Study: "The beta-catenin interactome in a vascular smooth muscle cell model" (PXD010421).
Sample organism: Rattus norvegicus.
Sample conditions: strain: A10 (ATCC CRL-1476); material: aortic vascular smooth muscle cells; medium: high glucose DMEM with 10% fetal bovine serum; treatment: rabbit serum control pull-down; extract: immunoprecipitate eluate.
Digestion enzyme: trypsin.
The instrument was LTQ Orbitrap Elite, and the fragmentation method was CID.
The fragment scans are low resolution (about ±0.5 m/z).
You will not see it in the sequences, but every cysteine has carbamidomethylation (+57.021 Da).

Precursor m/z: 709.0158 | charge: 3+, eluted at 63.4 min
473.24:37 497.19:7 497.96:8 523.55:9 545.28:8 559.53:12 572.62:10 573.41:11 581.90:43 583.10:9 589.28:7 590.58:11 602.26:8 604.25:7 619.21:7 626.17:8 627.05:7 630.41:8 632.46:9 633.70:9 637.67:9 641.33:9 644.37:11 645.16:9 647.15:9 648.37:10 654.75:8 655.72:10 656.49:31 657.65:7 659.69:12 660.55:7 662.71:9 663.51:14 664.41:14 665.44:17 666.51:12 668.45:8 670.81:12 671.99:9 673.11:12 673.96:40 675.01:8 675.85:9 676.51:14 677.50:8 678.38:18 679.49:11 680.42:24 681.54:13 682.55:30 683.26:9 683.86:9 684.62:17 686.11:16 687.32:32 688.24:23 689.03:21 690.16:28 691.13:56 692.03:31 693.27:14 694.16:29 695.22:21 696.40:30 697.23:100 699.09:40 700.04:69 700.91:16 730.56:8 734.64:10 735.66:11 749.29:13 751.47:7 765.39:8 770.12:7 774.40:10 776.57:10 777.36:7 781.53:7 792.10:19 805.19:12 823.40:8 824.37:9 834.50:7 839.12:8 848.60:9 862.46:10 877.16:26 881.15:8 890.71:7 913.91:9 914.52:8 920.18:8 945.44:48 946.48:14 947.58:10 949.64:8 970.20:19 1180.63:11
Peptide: unidentified